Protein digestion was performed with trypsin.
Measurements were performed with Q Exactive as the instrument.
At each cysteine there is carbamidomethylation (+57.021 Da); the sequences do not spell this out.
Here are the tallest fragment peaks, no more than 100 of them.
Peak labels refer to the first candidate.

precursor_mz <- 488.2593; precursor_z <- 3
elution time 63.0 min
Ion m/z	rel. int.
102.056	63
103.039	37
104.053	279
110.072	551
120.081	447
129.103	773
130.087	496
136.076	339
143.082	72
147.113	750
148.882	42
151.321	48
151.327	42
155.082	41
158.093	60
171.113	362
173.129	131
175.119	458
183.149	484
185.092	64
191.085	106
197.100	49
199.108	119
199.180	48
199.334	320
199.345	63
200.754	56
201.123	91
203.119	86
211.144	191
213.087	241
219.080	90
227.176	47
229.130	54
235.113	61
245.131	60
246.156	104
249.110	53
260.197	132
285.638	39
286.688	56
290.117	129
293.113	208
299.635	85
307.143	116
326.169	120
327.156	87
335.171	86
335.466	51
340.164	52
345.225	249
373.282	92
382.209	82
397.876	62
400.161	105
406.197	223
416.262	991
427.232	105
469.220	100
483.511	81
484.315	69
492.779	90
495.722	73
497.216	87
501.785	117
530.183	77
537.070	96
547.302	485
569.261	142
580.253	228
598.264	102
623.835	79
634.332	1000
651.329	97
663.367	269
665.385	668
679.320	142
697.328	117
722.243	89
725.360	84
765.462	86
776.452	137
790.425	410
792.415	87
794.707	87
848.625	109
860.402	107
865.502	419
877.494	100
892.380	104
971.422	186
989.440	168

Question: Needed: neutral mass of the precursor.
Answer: 1461.756 Da [(m/z − 1.00728) × 3].

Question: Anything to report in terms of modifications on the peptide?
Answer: None to report.

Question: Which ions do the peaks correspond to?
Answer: y1+ at 147.113, y2+ at 260.197, y3+ at 373.282, y5+ at 665.385, y7+ at 865.502, y8++ at 501.785, b2+ at 199.108, b5+ at 598.264, b5++ at 299.635, y1-H2O+ at 129.103, y1-NH3+ at 130.087, y4-H2O+ at 484.315, y8-H2O++ at 492.779, b5-H2O+ at 580.253, a2+ at 171.113, internal DFH at 400.161, internal YEL at 406.197, internal PDFH at 497.216, internal PDFHTV at 697.328, immonium E at 102.056, immonium H at 110.072, immonium F at 120.081, immonium Y at 136.076

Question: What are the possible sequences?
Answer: TPDFHTVYELLK
Est. probability: 0.99
Looks chimeric with: LGANAMLGVSMAVAR (3+), giving y1+ at 175.119, y2+ at 246.156, y3+ at 345.225, y4+ at 416.262, b5+ at 427.232, y5+ at 547.302, y6+ at 634.332, y8+ at 790.425